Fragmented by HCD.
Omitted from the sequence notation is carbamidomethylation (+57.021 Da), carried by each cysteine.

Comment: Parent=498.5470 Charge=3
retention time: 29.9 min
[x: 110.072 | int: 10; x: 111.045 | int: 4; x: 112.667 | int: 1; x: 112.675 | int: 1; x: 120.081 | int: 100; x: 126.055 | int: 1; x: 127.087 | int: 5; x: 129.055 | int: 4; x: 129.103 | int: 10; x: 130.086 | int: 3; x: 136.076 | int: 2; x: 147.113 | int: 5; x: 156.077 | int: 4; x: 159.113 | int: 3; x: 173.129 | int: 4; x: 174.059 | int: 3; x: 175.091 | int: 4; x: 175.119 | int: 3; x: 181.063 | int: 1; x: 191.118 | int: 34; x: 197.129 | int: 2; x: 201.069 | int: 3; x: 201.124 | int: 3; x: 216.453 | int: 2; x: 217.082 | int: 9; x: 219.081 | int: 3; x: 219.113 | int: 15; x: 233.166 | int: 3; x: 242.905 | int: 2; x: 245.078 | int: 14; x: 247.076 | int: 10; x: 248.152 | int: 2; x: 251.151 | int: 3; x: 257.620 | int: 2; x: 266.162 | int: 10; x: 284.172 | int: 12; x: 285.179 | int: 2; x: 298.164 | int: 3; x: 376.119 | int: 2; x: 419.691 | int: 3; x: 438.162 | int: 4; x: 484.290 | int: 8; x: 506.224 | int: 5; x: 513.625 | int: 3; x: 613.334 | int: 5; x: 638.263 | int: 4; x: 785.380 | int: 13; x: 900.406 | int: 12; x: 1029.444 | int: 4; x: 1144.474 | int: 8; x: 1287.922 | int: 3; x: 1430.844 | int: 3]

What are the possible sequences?
FAMDEDGDESIHK (99%)

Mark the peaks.
120.081: imm(F)
191.118: a2
219.113: b2
245.078: int(DE)
785.380: y7
284.172: y2
900.406: y8
247.076: int(MD)
266.162: y2-18
129.103: y1-18
110.072: imm(H)
217.082: int(ES)
484.290: y4
1144.474: y10
147.113: y1
506.224: y9-18^2+
613.334: y5
173.129: int(SI-28)
638.263: y11^2+
1029.444: y9
201.124: int(SI)
130.086: y1-17
298.164: y5-18^2+
219.081: int(MD-28)
251.151: int(IH)
376.119: int(MDE)

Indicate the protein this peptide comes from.
RNA-binding protein 8A (RBM8A, Q9Y5S9), residues 15 to 27.

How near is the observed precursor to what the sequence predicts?
Compared with the calculated m/z (498.5453), the error amounts to +3.4 ppm.

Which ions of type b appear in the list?
b2.

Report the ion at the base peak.
At m/z 120.081: imm(F), corresponding to the immonium ion of phenylalanine.